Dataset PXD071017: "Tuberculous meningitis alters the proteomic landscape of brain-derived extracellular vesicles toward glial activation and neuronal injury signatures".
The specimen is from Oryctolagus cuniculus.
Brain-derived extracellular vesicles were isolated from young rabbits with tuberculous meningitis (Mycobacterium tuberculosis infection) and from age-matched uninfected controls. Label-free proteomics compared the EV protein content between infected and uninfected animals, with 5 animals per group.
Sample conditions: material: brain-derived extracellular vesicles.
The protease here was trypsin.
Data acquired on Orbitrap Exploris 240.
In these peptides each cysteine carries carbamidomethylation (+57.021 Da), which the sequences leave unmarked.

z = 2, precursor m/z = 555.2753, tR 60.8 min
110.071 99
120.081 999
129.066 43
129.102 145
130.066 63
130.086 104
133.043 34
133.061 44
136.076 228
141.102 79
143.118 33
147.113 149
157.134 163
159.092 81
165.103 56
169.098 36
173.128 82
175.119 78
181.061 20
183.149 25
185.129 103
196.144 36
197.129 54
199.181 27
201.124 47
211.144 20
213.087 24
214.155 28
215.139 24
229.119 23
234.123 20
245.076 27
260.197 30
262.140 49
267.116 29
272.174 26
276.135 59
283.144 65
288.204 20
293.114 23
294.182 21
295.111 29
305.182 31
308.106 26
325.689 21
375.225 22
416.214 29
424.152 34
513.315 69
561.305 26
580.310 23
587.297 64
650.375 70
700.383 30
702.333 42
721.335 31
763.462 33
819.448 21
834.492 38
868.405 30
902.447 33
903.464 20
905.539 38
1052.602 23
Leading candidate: QLFCWLDK
Match confidence: weak
Other candidates: QLFCWIDK [weak]
Peaks accounted for, taking the likeliest candidate: 120.081: immonium F, 129.102: y(1)-H2O+, 130.086: y(1)-NH3+, 133.043: immonium C(cam), 147.113: y(1)+, 159.092: immonium W, 214.155: a(2)+, 262.140: y(2)+, 375.225: y(3)+, 561.305: y(4)+, 721.335: y(5)+, 868.405: y(6)+